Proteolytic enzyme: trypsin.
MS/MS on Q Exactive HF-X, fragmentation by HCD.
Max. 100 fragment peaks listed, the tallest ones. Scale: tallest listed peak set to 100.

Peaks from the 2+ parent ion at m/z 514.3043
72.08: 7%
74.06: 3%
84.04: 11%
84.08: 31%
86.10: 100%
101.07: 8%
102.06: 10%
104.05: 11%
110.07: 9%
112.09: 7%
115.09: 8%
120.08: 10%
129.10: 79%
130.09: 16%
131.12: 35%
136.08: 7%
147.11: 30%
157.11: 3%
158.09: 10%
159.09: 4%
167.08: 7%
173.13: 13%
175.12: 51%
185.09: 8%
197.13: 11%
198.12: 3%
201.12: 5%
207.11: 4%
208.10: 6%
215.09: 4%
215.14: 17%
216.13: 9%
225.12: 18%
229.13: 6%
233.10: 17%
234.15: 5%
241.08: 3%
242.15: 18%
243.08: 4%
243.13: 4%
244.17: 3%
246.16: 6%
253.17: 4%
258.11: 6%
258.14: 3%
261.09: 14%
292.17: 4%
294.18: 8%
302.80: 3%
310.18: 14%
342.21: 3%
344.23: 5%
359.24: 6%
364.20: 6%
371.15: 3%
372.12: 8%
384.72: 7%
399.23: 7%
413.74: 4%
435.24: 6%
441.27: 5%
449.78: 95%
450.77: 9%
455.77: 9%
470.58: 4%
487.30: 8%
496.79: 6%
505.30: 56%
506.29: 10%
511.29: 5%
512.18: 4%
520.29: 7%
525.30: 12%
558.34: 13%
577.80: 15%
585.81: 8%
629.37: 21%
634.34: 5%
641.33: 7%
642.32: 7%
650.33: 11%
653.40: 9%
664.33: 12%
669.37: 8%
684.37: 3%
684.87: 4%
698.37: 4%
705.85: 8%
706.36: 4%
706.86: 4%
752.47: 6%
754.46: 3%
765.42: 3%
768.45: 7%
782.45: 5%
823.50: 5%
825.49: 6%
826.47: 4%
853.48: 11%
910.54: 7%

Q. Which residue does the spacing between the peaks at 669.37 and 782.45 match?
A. gap=113.08; residue=leucine or isoleucine (L/I); residue mass=113.08

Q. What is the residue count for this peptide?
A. The peptide is 9 residues long.

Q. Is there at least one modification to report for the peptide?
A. No reportable modification.

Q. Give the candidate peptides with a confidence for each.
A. ELRAAQLAR
Conf.: 99%

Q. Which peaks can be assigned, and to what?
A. y1 (175.12), y2 (246.16), y3 (359.24), y4 (487.30), y5 (558.34), y6 (629.37), y8^2+ (449.78), b2 (243.13), b3 (399.23), b6 (669.37), b7 (782.45), b8 (853.48), y1-18 (157.11), y1-17 (158.09), y2-17 (229.13), y3-17 (342.21), y7-17 (768.45), y7-17^2+ (384.72), y8-17^2+ (441.27), b2-18 (225.12), b7-17 (765.42), a1 (102.06), a2 (215.14), a7 (754.46), a8 (825.49), prec-18^2+ (505.30), imm(E-18) (84.04), imm(L/I) (86.10), imm(Q) (101.07), imm(R-17) (112.09)
Probably mixed in: LQEMESAVKSKYK, charge 3, m/z 514.27; its peaks: y1 (147.11), b2 (242.15), y2 (310.18), y4 (525.30), y6 (752.47), y7 (823.50), y8 (910.54)